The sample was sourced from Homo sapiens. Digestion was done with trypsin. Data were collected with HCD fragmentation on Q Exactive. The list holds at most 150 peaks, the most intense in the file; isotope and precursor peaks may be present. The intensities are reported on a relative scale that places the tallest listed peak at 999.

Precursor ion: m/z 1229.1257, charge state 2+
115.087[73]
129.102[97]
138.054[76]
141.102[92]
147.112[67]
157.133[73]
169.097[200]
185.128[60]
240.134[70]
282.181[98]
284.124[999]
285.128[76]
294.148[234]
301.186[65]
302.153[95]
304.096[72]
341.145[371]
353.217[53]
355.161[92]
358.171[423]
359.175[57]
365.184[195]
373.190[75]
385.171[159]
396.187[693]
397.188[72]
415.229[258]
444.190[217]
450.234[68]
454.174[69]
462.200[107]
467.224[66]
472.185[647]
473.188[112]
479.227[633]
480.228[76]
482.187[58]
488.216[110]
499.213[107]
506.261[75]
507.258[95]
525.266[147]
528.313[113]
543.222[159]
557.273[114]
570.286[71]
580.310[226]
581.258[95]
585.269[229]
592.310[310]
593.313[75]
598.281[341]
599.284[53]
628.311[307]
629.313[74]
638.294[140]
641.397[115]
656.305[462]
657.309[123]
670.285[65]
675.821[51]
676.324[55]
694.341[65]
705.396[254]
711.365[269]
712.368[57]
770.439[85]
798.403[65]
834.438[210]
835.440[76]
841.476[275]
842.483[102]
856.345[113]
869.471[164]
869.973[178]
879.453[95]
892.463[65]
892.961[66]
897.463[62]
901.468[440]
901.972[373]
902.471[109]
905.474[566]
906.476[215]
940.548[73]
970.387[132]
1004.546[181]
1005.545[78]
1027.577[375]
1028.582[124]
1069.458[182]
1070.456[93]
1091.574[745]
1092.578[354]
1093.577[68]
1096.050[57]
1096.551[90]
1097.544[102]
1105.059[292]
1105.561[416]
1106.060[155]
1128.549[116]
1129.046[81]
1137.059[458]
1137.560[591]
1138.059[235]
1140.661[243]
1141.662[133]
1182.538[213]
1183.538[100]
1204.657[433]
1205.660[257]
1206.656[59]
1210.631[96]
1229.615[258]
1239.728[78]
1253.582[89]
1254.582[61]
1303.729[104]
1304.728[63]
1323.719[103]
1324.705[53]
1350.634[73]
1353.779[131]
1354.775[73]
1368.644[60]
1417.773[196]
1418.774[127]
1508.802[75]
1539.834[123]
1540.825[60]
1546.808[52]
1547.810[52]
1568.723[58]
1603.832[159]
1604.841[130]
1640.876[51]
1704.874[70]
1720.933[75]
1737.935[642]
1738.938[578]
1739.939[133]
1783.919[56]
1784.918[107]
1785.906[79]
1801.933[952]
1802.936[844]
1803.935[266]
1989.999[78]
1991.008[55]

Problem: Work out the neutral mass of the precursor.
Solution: M = (m/z − 1.00728) × 2 = 2456.237 Da.

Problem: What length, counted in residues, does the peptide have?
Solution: 24 residues.

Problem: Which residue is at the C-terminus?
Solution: K = lysine.

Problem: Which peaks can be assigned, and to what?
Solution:
129.102: y1-H2O
141.102: int. AP-CO
147.112: y1
157.133: a2
169.097: int. AP
185.128: b2
240.134: int. APA
282.181: b3
284.124: int. PAN[Deamidated]
285.128: int. PAN[Deamidated] 13C
294.148: y2
301.186: y3-CH4SO
304.096: int. N[Deamidated]GM
341.145: int. PAN[Deamidated]G
353.217: b4
355.161: int. APAN[Deamidated]
365.184: y3
385.171: int. PTGE
415.229: y4-CH4SO
450.234: b5-H2O
462.200: y4-NH3
472.185: int. PAN[Deamidated]GM
473.188: int. PAN[Deamidated]GM 13C
479.227: y4
480.228: y4 13C
499.213: int. PTGEN
507.258: b6-H2O
525.266: b6
528.313: y5-CH4SO
592.310: y5
593.313: y5 13C
598.281: int. PTGENV
599.284: int. PTGENV 13C
628.311: a7
629.313: a7 13C
638.294: b7-H2O
641.397: y6-CH4SO
656.305: b7
657.309: b7 13C
705.396: y6
770.439: y7-CH4SO
834.438: y7
835.440: y7 13C
841.476: y8-CH4SO
842.483: y8-CH4SO 13C
869.471: y17-CH4SO++
869.973: y17-CH4SO++ 13C
892.463: y17-H2O++
892.961: y17-H2O++ 13C
901.468: y17++
901.972: y17++ 13C
902.471: y17++ 13C2
905.474: y8
906.476: y8 13C
940.548: y9-CH4SO
1004.546: y9
1005.545: y9 13C
1027.577: y10-CH4SO
1028.582: y10-CH4SO 13C
1091.574: y10
1092.578: y10 13C
1093.577: y10 13C2
1105.059: y22-CH4SO++
1105.561: y22-CH4SO++ 13C
1106.060: y22-CH4SO++ 13C2
1128.549: y22-NH3++
1129.046: y22-NH3++ 13C
1137.059: y22++
1137.560: y22++ 13C
1138.059: y22++ 13C2
1140.661: y11-CH4SO
1141.662: y11-CH4SO 13C
1204.657: y11
1205.660: y11 13C
1206.656: y11 13C2
1239.728: y12-CH4SO
1253.582: b13
1254.582: b13 13C
1303.729: y12
1304.728: y12 13C
1353.779: y13-CH4SO
1354.775: y13-CH4SO 13C
1417.773: y13
1418.774: y13 13C
1539.834: y15-CH4SO
1540.825: y15-CH4SO 13C
1546.808: y14
1547.810: y14 13C
1603.832: y15
1604.841: y15 13C
1640.876: y16-CH4SO
1704.874: y16
1737.935: y17-CH4SO
1738.938: y17-CH4SO 13C
1739.939: y17-CH4SO 13C2
1783.919: y17-H2O
1784.918: y17-NH3
1801.933: y17
1802.936: y17 13C
1803.935: y17 13C2
1989.999: y19
1991.008: y19 13C

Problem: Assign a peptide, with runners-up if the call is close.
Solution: {"LAPAN[Deamidated]GMPTGENVISVAELINAM[Oxidation]K": "98%"}